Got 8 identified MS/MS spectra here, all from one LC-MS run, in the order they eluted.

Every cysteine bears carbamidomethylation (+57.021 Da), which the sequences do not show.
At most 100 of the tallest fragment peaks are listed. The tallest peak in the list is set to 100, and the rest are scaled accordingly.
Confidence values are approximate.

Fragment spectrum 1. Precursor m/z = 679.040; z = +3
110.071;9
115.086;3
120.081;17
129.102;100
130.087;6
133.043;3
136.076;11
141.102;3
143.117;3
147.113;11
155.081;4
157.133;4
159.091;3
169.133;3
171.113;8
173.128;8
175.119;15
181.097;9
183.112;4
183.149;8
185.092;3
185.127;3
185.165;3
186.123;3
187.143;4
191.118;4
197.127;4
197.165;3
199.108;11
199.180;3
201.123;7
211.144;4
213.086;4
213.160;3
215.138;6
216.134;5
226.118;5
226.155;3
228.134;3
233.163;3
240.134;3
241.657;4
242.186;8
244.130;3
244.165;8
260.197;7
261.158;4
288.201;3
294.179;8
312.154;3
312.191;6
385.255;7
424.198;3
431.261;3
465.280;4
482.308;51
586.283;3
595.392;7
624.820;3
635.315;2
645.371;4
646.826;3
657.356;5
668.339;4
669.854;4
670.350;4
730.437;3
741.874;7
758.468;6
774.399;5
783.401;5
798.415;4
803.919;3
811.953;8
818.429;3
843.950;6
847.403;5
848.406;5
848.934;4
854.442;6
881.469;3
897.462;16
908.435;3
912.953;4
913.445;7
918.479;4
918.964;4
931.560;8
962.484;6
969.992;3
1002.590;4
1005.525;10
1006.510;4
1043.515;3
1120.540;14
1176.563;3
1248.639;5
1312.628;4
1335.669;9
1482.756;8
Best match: LKPTIFSKDSCYLPPLR
Match confidence: confident, 99%
Calculated mass: 2034.0972 Da
Assignments:
175.119  y1
288.201  y2
385.255  y3
482.308  y4
241.657  y4++
595.392  y5
918.479  y7
1005.525  y8
1120.540  y9
1248.639  y10
624.820  y10++
1335.669  y11
668.339  y11++
1482.756  y12
741.874  y12++
798.415  y13++
848.934  y14++
897.462  y15++
242.186  b2
465.280  y4-NH3
294.179  internal-PTI-H2O
312.191  internal-PTI
120.081  imm F
133.043  imm C(cam)
136.076  imm Y

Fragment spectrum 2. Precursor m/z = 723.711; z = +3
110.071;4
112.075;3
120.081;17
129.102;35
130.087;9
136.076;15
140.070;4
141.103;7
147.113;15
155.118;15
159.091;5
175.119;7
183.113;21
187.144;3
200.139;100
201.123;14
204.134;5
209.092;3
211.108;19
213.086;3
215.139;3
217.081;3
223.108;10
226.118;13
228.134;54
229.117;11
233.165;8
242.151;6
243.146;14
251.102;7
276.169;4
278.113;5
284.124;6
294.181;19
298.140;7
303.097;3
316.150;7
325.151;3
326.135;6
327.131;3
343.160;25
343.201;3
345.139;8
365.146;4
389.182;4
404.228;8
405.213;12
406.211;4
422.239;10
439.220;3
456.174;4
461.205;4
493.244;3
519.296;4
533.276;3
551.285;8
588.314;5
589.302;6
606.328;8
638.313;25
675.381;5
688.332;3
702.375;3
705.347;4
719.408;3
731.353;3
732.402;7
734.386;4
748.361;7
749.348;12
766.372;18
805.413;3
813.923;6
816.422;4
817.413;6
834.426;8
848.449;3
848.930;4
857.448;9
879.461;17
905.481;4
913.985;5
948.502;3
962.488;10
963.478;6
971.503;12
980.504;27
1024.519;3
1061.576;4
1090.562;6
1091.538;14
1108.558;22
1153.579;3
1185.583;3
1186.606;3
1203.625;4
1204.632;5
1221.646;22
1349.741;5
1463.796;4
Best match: NLDLSYNKLQTLQSEQFK
Match confidence: confident, 99%
Calculated mass: 2168.1113 Da
Assignments:
147.113  y1
294.181  y2
422.239  y3
551.285  y4
638.313  y5
766.372  y6
879.461  y7
980.504  y8
1108.558  y9
1221.646  y10
1349.741  y11
675.381  y11++
1463.796  y12
732.402  y12++
813.923  y13++
857.448  y14++
913.985  y15++
971.503  y16++
228.134  b2
343.160  b3
1061.576  b9
702.375  b12++
129.102  y1-H2O
130.087  y1-NH3
276.169  y2-H2O
404.228  y3-H2O
405.213  y3-NH3
533.276  y4-H2O
748.361  y6-H2O
749.348  y6-NH3
962.488  y8-H2O
963.478  y8-NH3
1090.562  y9-H2O
1091.538  y9-NH3
1203.625  y10-H2O
1204.632  y10-NH3
805.413  y13-NH3++
848.449  y14-H2O++
848.930  y14-NH3++
905.481  y15-NH3++
211.108  b2-NH3
325.151  b3-H2O
326.135  b3-NH3
439.220  b4-NH3
688.332  b6-H2O
200.139  a2
183.113  internal-LS-H2O
187.144  internal-TL-CO
201.123  internal-LS
215.139  internal-TL
217.081  internal-SE
223.108  internal-SY-CO
229.117  internal-LD
242.151  internal-LQ
243.146  internal-NK
251.102  internal-SY
278.113  internal-YN
298.140  internal-DLS-H2O
316.150  internal-DLS
327.131  internal-QSE-H2O
345.139  internal-QSE
365.146  internal-SYN
406.211  internal-YNK
519.296  internal-YNKL
120.081  imm F
136.076  imm Y

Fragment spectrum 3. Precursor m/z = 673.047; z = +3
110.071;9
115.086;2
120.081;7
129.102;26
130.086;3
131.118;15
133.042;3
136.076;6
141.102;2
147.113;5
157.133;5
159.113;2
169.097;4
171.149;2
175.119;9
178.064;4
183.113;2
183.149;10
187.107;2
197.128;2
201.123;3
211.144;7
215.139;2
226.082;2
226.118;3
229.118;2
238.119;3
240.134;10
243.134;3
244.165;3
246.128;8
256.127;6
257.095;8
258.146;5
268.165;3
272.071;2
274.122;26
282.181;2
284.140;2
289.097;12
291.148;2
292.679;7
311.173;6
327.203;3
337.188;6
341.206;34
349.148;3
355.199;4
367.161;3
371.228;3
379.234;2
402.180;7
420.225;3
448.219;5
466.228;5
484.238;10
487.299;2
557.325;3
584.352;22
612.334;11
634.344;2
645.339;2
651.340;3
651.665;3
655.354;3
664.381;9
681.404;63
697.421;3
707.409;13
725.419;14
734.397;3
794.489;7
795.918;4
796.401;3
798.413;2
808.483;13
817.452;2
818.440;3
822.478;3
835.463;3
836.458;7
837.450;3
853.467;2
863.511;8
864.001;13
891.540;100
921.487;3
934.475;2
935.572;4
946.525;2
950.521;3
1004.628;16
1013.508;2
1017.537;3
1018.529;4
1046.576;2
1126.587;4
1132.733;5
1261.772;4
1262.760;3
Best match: LCQPASVEKLPLPPAIQR
Match confidence: confident, 99%
Calculated mass: 2016.1190 Da
Assignments:
175.119  y1
487.299  y4
584.352  y5
292.679  y5++
681.404  y6
341.206  y6++
794.489  y7
891.540  y8
1004.628  y9
1261.772  y11
808.483  y15++
274.122  b2
402.180  b3
1013.508  b9
1126.587  b10
664.381  y6-NH3
863.511  y16-H2O++
864.001  y16-NH3++
246.128  a2
141.102  internal-PA-CO
159.113  internal-SV-CO
169.097  internal-PA
183.149  internal-LP-CO
187.107  internal-SV
201.123  internal-VE-CO
211.144  internal-LP
226.118  internal-QP
229.118  internal-VE
240.134  internal-EK-H2O
258.146  internal-EK
282.181  internal-PAI
289.097  internal-CQ
355.199  internal-PASV
371.228  internal-EKL
379.234  internal-LPPA
484.238  internal-PASVE
612.334  internal-PASVEK
133.042  imm C(cam)

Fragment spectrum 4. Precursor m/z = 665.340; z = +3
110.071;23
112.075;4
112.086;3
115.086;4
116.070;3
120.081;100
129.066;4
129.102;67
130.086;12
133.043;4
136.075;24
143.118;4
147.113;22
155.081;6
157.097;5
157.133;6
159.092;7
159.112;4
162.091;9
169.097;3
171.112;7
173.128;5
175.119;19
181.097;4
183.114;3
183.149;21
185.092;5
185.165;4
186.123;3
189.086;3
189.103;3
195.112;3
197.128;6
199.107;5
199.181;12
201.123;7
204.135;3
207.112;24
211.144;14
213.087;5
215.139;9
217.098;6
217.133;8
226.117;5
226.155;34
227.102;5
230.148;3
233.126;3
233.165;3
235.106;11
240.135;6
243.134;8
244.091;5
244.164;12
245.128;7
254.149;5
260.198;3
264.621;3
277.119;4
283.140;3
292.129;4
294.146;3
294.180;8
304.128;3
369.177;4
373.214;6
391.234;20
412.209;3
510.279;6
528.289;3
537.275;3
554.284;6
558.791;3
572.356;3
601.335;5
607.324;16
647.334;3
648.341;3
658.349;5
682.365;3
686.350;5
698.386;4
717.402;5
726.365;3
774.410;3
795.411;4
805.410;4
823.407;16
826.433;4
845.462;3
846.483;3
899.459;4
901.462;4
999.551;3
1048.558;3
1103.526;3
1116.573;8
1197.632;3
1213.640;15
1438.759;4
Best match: FSSSFPKPPSSFGLHPFK
Match confidence: fairly confident, 90%
Calculated mass: 1993.0098 Da
Assignments:
147.113  y1
294.180  y2
391.234  y3
528.289  y4
698.386  y6
845.462  y7
510.279  y9++
1116.573  y10
558.791  y10++
1213.640  y11
607.324  y11++
1438.759  y13
235.106  b2
129.102  y1-H2O
130.086  y1-NH3
217.098  b2-H2O
304.128  b3-H2O
207.112  a2
294.146  a3
292.129  internal-SFG
369.177  internal-PPSS
110.071  imm H
120.081  imm F

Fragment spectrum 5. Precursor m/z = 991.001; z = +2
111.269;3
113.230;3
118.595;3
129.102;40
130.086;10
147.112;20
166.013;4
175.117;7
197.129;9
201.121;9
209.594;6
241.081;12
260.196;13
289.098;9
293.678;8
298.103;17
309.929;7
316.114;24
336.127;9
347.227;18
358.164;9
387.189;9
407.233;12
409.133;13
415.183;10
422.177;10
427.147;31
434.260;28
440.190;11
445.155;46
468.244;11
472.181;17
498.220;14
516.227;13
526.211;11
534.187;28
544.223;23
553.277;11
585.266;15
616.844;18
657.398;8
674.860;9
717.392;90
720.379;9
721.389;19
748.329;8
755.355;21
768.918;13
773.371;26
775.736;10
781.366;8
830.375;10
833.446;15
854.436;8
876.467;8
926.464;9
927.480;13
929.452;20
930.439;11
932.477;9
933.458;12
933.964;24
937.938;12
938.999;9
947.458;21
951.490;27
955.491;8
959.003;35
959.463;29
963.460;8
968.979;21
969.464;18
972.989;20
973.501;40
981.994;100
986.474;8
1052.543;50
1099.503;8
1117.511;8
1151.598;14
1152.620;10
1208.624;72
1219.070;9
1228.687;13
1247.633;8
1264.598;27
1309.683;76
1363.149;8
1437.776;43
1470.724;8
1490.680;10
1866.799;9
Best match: EGEEVKTGVTSFPWSSIK
Match confidence: confident, 99%
Calculated mass: 1979.9840 Da
Assignments:
147.112  y1
260.196  y2
347.227  y3
434.260  y4
717.392  y6
951.490  y8
1052.543  y9
1151.598  y10
1208.624  y11
1309.683  y12
1437.776  y13
768.918  y14++
833.446  y15++
926.464  y17++
316.114  b3
445.155  b4
544.223  b5
773.371  b7
830.375  b8
929.452  b9
1264.598  b12
129.102  y1-H2O
130.086  y1-NH3
298.103  b3-H2O
427.147  b4-H2O
526.211  b5-H2O
755.355  b7-H2O
516.227  a5
981.994  prec-H2O++
201.121  internal-VT
415.183  internal-GEEV

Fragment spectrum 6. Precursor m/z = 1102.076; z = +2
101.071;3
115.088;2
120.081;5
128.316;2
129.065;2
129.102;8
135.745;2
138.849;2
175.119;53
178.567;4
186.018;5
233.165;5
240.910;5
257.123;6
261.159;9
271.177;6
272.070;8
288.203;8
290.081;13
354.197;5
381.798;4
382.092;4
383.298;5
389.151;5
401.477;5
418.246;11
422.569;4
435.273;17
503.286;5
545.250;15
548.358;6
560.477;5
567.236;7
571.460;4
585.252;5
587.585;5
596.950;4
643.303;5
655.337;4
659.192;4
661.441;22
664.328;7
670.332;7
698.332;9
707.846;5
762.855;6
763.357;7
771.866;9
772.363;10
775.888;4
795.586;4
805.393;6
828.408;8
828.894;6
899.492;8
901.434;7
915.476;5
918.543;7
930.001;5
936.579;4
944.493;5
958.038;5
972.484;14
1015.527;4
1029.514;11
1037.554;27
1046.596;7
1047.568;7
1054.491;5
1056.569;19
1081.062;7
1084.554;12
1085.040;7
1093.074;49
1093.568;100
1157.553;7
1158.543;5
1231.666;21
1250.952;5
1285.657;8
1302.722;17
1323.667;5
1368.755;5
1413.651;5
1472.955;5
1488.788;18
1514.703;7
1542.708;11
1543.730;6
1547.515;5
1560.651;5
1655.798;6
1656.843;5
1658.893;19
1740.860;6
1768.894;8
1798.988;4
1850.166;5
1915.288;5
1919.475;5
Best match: ECVRGLWAGQQQELIFLR
Match confidence: confident, 99%
Calculated mass: 2202.1368 Da
Assignments:
175.119  y1
288.203  y2
435.273  y3
548.358  y4
661.441  y5
918.543  y7
1046.596  y8
1231.666  y10
1302.722  y11
1488.788  y12
1658.893  y14
1037.554  y17++
290.081  b2
389.151  b3
545.250  b4
901.434  b7
972.484  b8
1029.514  b9
1157.553  b10
643.303  b11++
1413.651  b12
1542.708  b13
771.866  b13++
1655.798  b14
828.408  b14++
1768.894  b15
271.177  y2-NH3
418.246  y3-NH3
899.492  y15-NH3++
272.070  b2-H2O
585.252  b5-NH3
698.332  b6-NH3
762.855  b13-H2O++
763.357  b13-NH3++
1093.074  prec-H2O++
1093.568  prec-NH3++
129.065  internal-AG
233.165  internal-IF-CO
257.123  internal-QQ
261.159  internal-IF
503.286  internal-ELIF
101.071  imm Q
120.081  imm F
772.363  b13++ 13C

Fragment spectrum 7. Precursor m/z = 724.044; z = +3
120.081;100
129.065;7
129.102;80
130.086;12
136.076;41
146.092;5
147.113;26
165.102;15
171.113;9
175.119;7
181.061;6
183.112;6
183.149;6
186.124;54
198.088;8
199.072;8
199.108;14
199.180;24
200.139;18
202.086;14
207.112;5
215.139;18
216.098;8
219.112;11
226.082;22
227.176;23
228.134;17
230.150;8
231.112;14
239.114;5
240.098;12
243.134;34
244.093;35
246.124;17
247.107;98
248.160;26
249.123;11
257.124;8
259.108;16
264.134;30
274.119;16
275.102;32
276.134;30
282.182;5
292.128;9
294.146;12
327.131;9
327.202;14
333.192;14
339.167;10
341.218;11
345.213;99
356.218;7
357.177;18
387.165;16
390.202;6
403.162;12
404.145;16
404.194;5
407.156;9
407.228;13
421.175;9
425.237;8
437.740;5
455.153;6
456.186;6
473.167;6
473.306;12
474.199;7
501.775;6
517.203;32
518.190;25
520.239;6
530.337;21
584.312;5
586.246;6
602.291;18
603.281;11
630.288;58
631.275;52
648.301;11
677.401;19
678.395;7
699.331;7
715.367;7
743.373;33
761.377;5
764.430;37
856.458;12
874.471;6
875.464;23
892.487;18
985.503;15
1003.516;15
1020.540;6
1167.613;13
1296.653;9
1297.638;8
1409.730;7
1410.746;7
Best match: QYENLILEFQQSFGKPTK
Match confidence: confident, 99%
Calculated mass: 2169.1106 Da
Assignments:
147.113  y1
248.160  y2
345.213  y3
473.306  y4
530.337  y5
677.401  y6
764.430  y7
892.487  y8
1020.540  y9
1167.613  y10
584.312  y10++
1296.653  y11
1409.730  y12
875.464  y15++
292.128  b2
421.175  b3
648.301  b5
761.377  b6
874.471  b7
1003.516  b8
129.102  y1-H2O
130.086  y1-NH3
230.150  y2-H2O
327.202  y3-H2O
437.740  y8-H2O++
501.775  y9-H2O++
274.119  b2-H2O
275.102  b2-NH3
403.162  b3-H2O
404.145  b3-NH3
517.203  b4-H2O
518.190  b4-NH3
630.288  b5-H2O
631.275  b5-NH3
743.373  b6-H2O
856.458  b7-H2O
985.503  b8-H2O
264.134  a2
171.113  internal-PT-CO
186.124  internal-GK
198.088  internal-QS-H2O
199.108  internal-PT
199.180  internal-LI-CO
200.139  internal-NL-CO
215.139  internal-LE-CO
216.098  internal-QS
226.082  internal-EN-H2O
227.176  internal-LI
228.134  internal-NL
243.134  internal-LE
244.093  internal-EN
257.124  internal-QQ
276.134  internal-FQ
333.192  internal-FGK
339.167  internal-ENL-H2O
341.218  internal-NLI
356.218  internal-ILE
357.177  internal-ENL
390.202  internal-LEF
404.194  internal-FQQ
407.156  internal-YEN
520.239  internal-YENL
120.081  imm F
136.076  imm Y

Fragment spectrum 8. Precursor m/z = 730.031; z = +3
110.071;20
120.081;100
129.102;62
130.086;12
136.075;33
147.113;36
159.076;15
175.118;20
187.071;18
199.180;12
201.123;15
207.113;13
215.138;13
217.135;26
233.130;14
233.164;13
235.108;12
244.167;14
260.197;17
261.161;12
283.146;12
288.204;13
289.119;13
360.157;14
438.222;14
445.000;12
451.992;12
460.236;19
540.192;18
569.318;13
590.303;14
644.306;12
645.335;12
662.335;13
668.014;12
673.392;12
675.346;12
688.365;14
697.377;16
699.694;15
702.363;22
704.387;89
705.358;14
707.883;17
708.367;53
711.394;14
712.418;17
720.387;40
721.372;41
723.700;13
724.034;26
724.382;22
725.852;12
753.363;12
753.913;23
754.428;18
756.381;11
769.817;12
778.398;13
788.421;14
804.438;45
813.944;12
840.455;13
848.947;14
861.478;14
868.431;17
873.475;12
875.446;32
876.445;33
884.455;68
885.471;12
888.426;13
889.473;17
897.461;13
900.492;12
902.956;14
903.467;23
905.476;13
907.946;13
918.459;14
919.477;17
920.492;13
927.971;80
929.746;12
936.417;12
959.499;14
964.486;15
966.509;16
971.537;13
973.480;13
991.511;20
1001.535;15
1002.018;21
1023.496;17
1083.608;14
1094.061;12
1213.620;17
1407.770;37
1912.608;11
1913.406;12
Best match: DAFSCTVPDELLNRIYFK
Match confidence: fairly confident, 90%
Calculated mass: 2187.0670 Da
Assignments:
147.113  y1
1407.770  y11
704.387  y11++
753.913  y12++
804.438  y13++
884.455  y14++
927.971  y15++
187.071  b2
129.102  y1-H2O
130.086  y1-NH3
875.446  y14-H2O++
919.477  y15-NH3++
159.076  a2
724.034  prec-H2O+++
120.081  imm F
136.075  imm Y

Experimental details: Sample conditions: run type: standard. The fragmentation method was HCD. Material: synthetic peptides.